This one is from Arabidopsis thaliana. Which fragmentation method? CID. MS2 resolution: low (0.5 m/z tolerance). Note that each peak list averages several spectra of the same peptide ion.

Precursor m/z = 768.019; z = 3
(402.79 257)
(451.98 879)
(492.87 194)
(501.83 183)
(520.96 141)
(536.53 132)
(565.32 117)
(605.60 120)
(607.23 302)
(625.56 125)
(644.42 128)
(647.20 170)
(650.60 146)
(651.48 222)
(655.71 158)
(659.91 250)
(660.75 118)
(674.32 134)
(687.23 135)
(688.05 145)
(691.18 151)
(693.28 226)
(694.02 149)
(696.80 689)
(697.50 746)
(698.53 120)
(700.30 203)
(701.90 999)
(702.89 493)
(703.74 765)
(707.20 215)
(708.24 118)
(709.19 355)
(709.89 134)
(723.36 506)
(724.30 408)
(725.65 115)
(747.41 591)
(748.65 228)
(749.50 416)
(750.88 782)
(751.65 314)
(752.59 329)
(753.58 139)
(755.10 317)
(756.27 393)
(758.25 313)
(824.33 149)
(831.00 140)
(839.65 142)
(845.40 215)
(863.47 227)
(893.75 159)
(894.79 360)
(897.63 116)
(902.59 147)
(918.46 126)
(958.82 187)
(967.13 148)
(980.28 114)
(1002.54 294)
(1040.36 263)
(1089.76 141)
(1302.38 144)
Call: [Dimethyl]-LSSSPQC[Carbamidomethyl]TLSGSS[Phospho]PPVGS[Phospho]LPK[Dimethyl], tentative / [Dimethyl]-LSSSPQC[Carbamidomethyl]TLSGS[Phospho]SPPVGS[Phospho]LPK[Dimethyl], doubtful / [Dimethyl]-LSSSPQC[Carbamidomethyl]TLS[Phospho]GSSPPVGS[Phospho]LPK[Dimethyl], doubtful
Identified fragments (first sequence): 902.59 is y8 | 451.98 is y8²⁺ | 607.23 is y11²⁺ | 758.25 is y14²⁺ | 1002.54 is b9 | 749.50 is b14²⁺ | 700.30 is b14-H3PO4²⁺ | 967.13 is b19-H3PO4²⁺